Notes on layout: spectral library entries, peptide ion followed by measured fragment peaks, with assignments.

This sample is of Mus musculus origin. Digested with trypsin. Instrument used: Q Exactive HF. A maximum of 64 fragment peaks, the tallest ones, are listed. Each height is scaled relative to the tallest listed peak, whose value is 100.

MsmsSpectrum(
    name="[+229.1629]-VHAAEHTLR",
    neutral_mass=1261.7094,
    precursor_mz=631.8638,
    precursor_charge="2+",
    masses=np.array([1107.604,1105.598,1104.592,1088.565,1033.554,934.489,876.414,806.457,797.429,775.367,737.415,726.392,709.424,646.325,618.330,608.373,591.368,546.241,537.336,535.747,526.311,520.331,517.283,509.284,480.230,479.259,471.225,466.300,463.307,438.302,438.219,437.742,430.250,423.743,409.184,376.276,338.146,329.239,304.161,303.178,301.244,301.207,288.204,273.213,267.109,239.114,230.170,229.166,221.104,209.104,195.077,188.160,187.144,186.153,176.160,175.119,173.150,167.082,158.093,139.087,112.088,110.072,102.056,101.072]),
    heights=np.array([12,15,10,5,6,17,8,5,13,8,22,8,5,16,8,12,14,4,10,5,18,17,7,5,12,7,4,12,5,5,7,4,9,6,8,12,4,19,5,8,24,4,4,5,4,8,100,4,5,7,4,8,5,6,7,35,8,5,8,6,5,39,7,6]),
    annotation=["","","","","","y8","","","y7","","b5","y6","a5","","","b4","","","b3","","y4","","","y4-NH3","","b7-H2O(2+)","","b2","","a2","","b6(2+)","","","int. HAAE","","int. AEH","b1","","","a1","","y2","","","","cleaved tag","","","","","","","","","y1","","","y1-NH3","","immonium R-NH3","immonium H","immonium E",""]
)
Confidence in the match: near certain

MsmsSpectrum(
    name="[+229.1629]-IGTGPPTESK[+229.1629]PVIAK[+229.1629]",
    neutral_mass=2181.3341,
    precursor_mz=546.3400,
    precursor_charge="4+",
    masses=np.array([853.499,830.441,773.419,772.439,764.481,756.520,754.431,744.444,720.949,715.954,665.430,659.466,657.378,643.398,642.379,614.384,600.909,574.340,560.398,558.346,557.343,556.327,543.310,540.334,530.351,514.320,501.324,486.288,483.313,473.329,473.293,458.295,457.299,455.318,447.313,445.297,415.251,400.277,386.260,376.276,343.254,322.203,315.260,313.244,270.672,248.181,242.160,237.168,230.170,229.168,215.803,197.129,188.160,186.153,176.160,173.150,171.077,169.134,143.082,136.076,120.081,110.072,104.053,103.055]),
    heights=np.array([2,10,8,4,4,29,5,2,6,2,3,4,4,37,30,17,7,4,22,100,5,2,35,8,23,11,25,7,9,35,2,3,6,2,27,6,9,12,3,30,13,6,10,5,4,3,4,10,100,4,3,10,4,2,2,2,8,12,7,2,32,2,6,3]),
    annotation=["b7","","","int. PTESK[+229.1629]","y10(2+)","y5","","","","y9(2+)","y8(2+)","y4","","","","","y7(2+)","int. ESK[+229.1629]","y3","b4","","int. ESK[+229.1629]-H2O","","b4-H2O","a4","","b3","","b3-H2O","a3","","","","int. K[+229.1629]P","y2","int. SK[+229.1629]","","b2","","y1","b1","","a1","","","","","","cleaved tag","","","int. PV","","","","","","int. PV-CO","","","","","",""]
)
Confidence in the match: very likely

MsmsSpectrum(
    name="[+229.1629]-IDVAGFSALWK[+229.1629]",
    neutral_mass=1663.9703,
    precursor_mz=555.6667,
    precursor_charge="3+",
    masses=np.array([990.547,972.534,962.551,919.512,901.500,891.518,832.479,804.484,746.479,685.410,684.408,675.441,628.388,627.386,611.327,600.391,586.341,562.356,561.353,557.351,545.330,529.357,489.361,488.226,470.216,458.282,457.280,442.324,431.282,402.256,386.261,376.276,375.274,371.146,367.233,343.255,339.240,331.255,315.260,314.697,311.171,274.119,273.168,254.150,235.108,230.171,226.155,217.098,188.160,185.165,177.103,173.150,171.113,170.060,159.092,159.077,157.134,155.082,144.081,141.102,136.076,132.081,120.081,103.055]),
    heights=np.array([7,5,4,20,29,5,18,13,5,97,6,18,56,3,3,5,4,96,6,56,4,7,12,3,3,66,4,3,3,3,3,86,6,3,4,13,9,3,8,4,3,21,12,44,3,49,11,16,3,3,7,3,3,3,35,3,6,35,3,5,5,7,100,5]),
    annotation=["b8","b8-H2O","a8","b7","b7-H2O","a7","b6","a6","y4","b5","","y3","b4","","","a4","","y2","","b3","y2-NH3","a3","","","","b2","","","","","","y1","","","","b1","","","a1","","","","y2-NH3(2+)","","int. FS","cleaved tag","","int. FS-H2O","","","","","int. VA","","immonium W","int. SA","","","","","","","immonium F",""]
)
Confidence in the match: near certain

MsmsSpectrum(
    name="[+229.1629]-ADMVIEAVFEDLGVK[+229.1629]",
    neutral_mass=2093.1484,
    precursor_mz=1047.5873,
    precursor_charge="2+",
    masses=np.array([1058.574,1036.578,1015.541,960.549,959.509,902.460,888.472,759.429,706.440,675.280,661.409,646.346,645.449,623.053,618.348,602.368,595.377,588.363,573.350,572.352,565.359,558.350,554.600,554.346,547.276,542.337,533.083,532.366,530.583,520.324,519.279,506.319,502.314,498.810,475.345,474.799,448.612,442.944,416.235,410.254,376.276,372.227,302.590,301.208,273.213,262.151,230.170,227.103,214.669,199.108,197.129,195.113,190.122,188.160,186.153,176.160,175.119,164.107,162.091,150.091,138.092,124.076,120.081,112.076]),
    heights=np.array([8,7,20,25,24,36,32,31,5,6,5,56,27,5,20,6,5,6,7,6,5,8,5,5,53,6,6,28,6,8,13,5,14,6,8,6,7,6,71,6,60,5,7,8,8,6,100,17,16,22,8,16,6,14,7,6,15,17,6,5,26,7,7,29]),
    annotation=["b8","","","","b7","","b6","b5","","","","b4","y4","","a4","","","","","","","","","","b3","","","y3","","","a3","","","","y2","","","","b2","","y1","","","b1","a1","","cleaved tag","","","","","","","","","","","","","","","","immonium F",""]
)
Confidence in the match: near certain